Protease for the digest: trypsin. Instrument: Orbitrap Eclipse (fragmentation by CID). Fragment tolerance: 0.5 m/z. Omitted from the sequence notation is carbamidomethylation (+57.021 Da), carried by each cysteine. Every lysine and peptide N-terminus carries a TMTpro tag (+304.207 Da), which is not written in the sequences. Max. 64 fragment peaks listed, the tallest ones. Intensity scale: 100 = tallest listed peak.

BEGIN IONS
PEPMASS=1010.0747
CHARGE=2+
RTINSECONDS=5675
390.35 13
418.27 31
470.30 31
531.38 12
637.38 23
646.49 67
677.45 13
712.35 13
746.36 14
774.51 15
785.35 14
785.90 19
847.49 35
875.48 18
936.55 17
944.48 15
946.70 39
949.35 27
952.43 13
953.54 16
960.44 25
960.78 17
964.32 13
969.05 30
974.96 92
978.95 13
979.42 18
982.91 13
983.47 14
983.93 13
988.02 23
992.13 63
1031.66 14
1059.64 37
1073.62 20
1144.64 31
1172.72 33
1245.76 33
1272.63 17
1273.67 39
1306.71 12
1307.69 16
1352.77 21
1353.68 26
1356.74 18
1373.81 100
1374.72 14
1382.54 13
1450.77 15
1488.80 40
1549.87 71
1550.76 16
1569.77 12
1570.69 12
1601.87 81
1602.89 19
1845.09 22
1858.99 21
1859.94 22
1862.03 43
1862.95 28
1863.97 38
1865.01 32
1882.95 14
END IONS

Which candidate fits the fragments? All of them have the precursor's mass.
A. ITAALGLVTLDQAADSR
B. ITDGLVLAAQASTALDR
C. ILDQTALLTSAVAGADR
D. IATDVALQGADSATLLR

C - ILDQTALLTSAVAGADR. b and y ions matched: 8 for A, 3 for B, 19 for C and 6 for D.

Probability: 99%
Assigned peaks: a_1 at 390.35, y_4 or b_1 at 418.27, b_2 at 531.38, b_3 at 646.49, y_8 at 746.36, b_4 at 774.51, y_9 at 847.49, b_5 at 875.48, b_6 at 946.70, y_10 at 960.44, a_7 at 1031.66, b_7 at 1059.64, y_11 at 1073.62, y_12 at 1144.64, b_8 at 1172.72, y_13 at 1245.76, b_9 at 1273.67, y_14-17 at 1356.74, y_14 at 1373.81, y_14 13C at 1374.72, y_15 at 1488.80, y_16 at 1601.87, y_16 13C at 1602.89, b_16 at 1845.09